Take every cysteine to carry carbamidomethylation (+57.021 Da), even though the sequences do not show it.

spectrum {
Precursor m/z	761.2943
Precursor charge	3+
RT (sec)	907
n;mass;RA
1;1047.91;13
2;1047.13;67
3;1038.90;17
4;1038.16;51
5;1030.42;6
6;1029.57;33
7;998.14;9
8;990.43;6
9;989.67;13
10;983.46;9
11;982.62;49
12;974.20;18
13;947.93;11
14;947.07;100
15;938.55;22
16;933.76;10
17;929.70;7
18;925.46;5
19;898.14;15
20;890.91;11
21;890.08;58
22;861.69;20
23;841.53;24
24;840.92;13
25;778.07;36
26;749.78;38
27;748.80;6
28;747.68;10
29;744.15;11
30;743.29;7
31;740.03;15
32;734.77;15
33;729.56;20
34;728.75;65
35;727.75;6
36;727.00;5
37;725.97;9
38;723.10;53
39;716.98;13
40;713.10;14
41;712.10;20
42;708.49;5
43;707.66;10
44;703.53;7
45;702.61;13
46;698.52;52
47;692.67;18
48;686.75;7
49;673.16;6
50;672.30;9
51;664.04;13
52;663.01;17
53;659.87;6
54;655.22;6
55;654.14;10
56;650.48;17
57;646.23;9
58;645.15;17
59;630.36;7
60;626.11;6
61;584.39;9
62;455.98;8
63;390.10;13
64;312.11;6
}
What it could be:
1) (ac)-M(ox)EANGS(ph)PGTSGSANDSQHDPGK, probability 0.98
Modified residues: acetylation on the N-terminus, oxidation on M1 and phosphorylation on S6
Formula: C85H133N28O42PS
Monoisotopic mass: 2280.8590 Da
Precursor error: +0.9 ppm
Share of listed intensity explained: 44%
Marked peaks:
- b3, 390.10
- b6-H3PO4, 630.36
- y13²⁺, 650.48
- y21³⁺, 698.52
- precursor-H3PO4³⁺, 728.75
- y16²⁺, 778.07
- y18-H3PO4²⁺, 840.92
- y17²⁺, 861.69
- y18²⁺, 890.08
- y19-H3PO4²⁺, 898.14
- b18²⁺ or y20-H3PO4²⁺, 933.76
- y19²⁺, 947.07
- y20²⁺, 982.62
- y21-H3PO4²⁺, 998.14
- y21²⁺, 1047.13

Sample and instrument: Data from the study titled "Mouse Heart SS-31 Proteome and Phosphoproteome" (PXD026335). Sample source (organism): Mus musculus. The sample: material: heart; extract: phosphopeptide enrichment (Fe-IMAC); method: LTQ Orbitrap Velos, CID ion trap MS/MS. The peptides result from digestion with trypsin. Frag. method: CID. MS2 resolution: low (0.5 m/z tolerance).